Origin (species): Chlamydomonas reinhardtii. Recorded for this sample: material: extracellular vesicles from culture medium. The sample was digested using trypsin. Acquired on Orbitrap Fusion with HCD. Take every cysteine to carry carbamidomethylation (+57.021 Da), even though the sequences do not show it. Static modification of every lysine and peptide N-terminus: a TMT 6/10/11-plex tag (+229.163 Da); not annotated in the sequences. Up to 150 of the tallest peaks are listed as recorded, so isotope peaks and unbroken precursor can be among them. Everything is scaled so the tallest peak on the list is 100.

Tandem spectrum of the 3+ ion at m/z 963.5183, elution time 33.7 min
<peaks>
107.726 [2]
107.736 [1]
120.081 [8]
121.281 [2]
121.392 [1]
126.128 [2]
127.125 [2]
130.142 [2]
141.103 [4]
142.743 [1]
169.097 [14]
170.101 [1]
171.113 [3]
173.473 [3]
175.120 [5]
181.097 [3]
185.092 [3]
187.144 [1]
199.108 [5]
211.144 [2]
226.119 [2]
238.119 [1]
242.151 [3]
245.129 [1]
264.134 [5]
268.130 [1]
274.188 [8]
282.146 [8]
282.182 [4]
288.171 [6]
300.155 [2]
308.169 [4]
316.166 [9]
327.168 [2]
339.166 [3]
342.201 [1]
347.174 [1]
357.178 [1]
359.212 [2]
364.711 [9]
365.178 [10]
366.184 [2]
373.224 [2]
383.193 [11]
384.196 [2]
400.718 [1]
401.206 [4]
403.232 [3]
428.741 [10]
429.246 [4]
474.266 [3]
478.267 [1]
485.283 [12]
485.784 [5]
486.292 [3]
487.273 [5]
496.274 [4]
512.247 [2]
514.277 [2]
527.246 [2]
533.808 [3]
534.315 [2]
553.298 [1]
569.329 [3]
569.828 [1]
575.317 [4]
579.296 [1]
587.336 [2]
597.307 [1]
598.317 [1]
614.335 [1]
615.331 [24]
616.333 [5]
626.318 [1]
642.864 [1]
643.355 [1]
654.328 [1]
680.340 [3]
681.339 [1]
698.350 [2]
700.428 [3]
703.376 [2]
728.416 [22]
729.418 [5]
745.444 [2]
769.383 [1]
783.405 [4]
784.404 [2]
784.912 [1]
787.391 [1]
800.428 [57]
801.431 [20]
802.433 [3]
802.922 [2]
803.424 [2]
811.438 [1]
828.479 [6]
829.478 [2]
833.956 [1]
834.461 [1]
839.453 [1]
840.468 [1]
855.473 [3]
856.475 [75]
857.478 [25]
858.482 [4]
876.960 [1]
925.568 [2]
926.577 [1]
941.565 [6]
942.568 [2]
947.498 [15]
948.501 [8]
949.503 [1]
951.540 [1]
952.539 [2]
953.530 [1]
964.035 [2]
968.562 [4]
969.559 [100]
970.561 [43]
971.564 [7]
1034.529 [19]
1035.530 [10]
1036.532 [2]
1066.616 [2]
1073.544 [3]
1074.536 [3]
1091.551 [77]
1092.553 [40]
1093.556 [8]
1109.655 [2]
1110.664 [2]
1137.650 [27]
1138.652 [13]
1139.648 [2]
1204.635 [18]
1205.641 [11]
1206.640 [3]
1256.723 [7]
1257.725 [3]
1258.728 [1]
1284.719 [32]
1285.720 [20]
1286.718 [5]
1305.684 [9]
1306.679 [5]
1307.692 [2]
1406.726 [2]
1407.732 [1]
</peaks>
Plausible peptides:
- EQQLQLPAFPTTTIGSFPQTAEVR (firm, 99%)
Mods: only the fixed ones
Molecular formula: C127[13C]4H207N32[15N]O40
Mass error: +1.7 ppm
Explained intensity: 83%
Bond coverage: 22 of 23
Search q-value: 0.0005
Protein: 5-methyltetrahydropteroyltriglutamate--homocysteine S-methyltransferase (CHLRE_03g180750v5, A8JH37)
Location: 437-460
Organism: Chlamydomonas reinhardtii
Neutral mass: 2887.533 Da
Order not fixed by the main ion series: P10-T11
Annotated peaks: {"175.120": "y1 +R", "274.188": "y2 +V", "403.232": "y3 +E", "474.266": "y4 +A", "575.317": "y5 +T", "703.376": "y6 +Q", "800.428": "y7 +P", "400.718": "y7^2+", "947.498": "y8 +F", "1034.529": "y9 +S", "1091.551": "y10 +G", "1204.635": "y11 +I", "1305.684": "y12 +T", "1406.726": "y13 +T", "802.922": "y15^2+ +PT", "801.431": "y22^3+", "359.212": "b1 +E", "487.273": "b2 +Q", "615.331": "b3 +Q", "728.416": "b4 +L", "856.475": "b5 +Q", "969.559": "b6 +L", "1066.616": "b7 +P", "1137.650": "b8 +A", "1284.719": "b9 +F", "783.405": "y7-NH3", "1073.544": "y10-H2O", "839.453": "b5-NH3", "951.540": "b6-H2O", "952.539": "b6-NH3", "587.336": "a3", "828.479": "a5", "941.565": "a6", "1109.655": "a8", "1256.723": "a9", "141.103": "internal PA-CO", "169.097": "internal PA", "171.113": "internal IG", "181.097": "internal PT-H2O", "199.108": "internal PT", "211.144": "internal LP", "226.119": "internal PQ", "242.151": "internal QL", "245.129": "internal FP", "282.146": "internal PTT-H2O", "282.182": "internal LPA", "300.155": "internal PTT", "316.166": "internal PAF", "327.168": "internal PQT", "401.206": "internal PTTT", "527.246": "internal PQTAE", "626.318": "internal PQTAEV", "120.081": "imm F", "126.128": "tag reporter", "127.125": "tag reporter", "130.142": "tag reporter", "170.101": "internal PA iso1", "616.333": "b3 iso1", "729.418": "b4 iso1", "784.404": "y7-NH3 iso1", "803.424": "y15^2+ iso1", "829.478": "a5 iso1", "857.478": "b5 iso1", "858.482": "b5 iso2", "942.568": "a6 iso1", "948.501": "y8 iso1", "949.503": "y8 iso2", "970.561": "b6 iso1", "971.564": "b6 iso2", "1035.530": "y9 iso1", "1036.532": "y9 iso2", "1092.553": "y10 iso1", "1093.556": "y10 iso2", "1110.664": "a8 iso1", "1138.652": "b8 iso1", "1139.648": "b8 iso2", "1205.641": "y11 iso1", "1206.640": "y11 iso2", "1257.725": "a9 iso1", "1258.728": "a9 iso2", "1285.720": "b9 iso1", "1286.718": "b9 iso2", "1306.679": "y12 iso1", "1307.692": "y12 iso2", "1407.732": "y13 iso1"}